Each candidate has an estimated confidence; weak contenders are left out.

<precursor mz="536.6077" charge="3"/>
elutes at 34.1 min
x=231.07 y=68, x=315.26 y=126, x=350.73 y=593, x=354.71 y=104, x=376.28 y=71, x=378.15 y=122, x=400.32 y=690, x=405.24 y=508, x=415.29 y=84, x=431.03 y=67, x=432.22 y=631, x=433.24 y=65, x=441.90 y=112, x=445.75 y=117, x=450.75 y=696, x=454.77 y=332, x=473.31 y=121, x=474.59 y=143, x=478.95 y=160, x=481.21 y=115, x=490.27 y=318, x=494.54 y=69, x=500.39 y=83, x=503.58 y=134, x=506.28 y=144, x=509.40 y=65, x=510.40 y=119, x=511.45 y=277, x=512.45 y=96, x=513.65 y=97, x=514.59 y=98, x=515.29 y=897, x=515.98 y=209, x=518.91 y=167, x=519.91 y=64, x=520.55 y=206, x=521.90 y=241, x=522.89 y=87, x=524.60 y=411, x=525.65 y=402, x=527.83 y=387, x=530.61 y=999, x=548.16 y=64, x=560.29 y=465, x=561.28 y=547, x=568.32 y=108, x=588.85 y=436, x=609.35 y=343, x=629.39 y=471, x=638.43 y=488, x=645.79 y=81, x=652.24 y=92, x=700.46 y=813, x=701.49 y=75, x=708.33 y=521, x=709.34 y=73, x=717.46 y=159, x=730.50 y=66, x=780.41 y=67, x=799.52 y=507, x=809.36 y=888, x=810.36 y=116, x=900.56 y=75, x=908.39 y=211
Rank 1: [+229.1629]-SGVGVAVTM[+15.9949]EPC[+57.0215]R
Estimated probability: 99%
Competing matches: none in contention
Modified residues: a TMT 6/10/11-plex tag on the N-terminus, oxidation on M9 and carbamidomethylation on C12; Theoretical neutral mass: 1606.8010 Da; Precursor mass error: +0.2 ppm; Explained intensity: 68%; Backbone bonds with an ion: 8 of 12; Protein match: Kelch-like ECH-associated protein 1 (KEAP1, Q14145); Location: 602-614; Neutral mass: 1606.801 Da; Order not shown by the fragments: S1-V3, G4-V5, P11-C12
Peaks accounted for:
b6++ 350.73
y5++ 354.71
b7++ 400.32
y6++ 405.24
y3 432.22
y3 isotope 433.24
b8-H2O++ 441.90
y7-H2O++ 445.75
b8++ 450.75
y7++ 454.77
b3 473.31
y8-H2O++ 481.21
y8++ 490.27
b9-H2O++ 515.29
b9++ 524.60
p-H2O+++ 530.61
y4 561.28
y10++ 568.32
b10++ 588.85
b5 629.39
b6 700.46
b6 isotope 701.49
y5 708.33
y5 isotope 709.34
b12++ 717.46
b7 799.52
y6 809.36
y6 isotope 810.36
b8 900.56
y7 908.39

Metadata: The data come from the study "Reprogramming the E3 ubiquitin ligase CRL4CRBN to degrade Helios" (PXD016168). Organism of origin: Homo sapiens. Experimental condition: run type: fraction series; strain: Jurkat; material: cells; health: T-cell acute lymphoblastic leukemia cell line; time: 4 hours; tmt channels: vehicle (DMSO) x3, ALV1 1 µM, ALV2 1 µM; fraction: 10. Digestion of the proteins employed trypsin. Which instrument and fragmentation? Orbitrap Fusion Lumos and CID. Fragment m/z values are accurate only to about 0.5.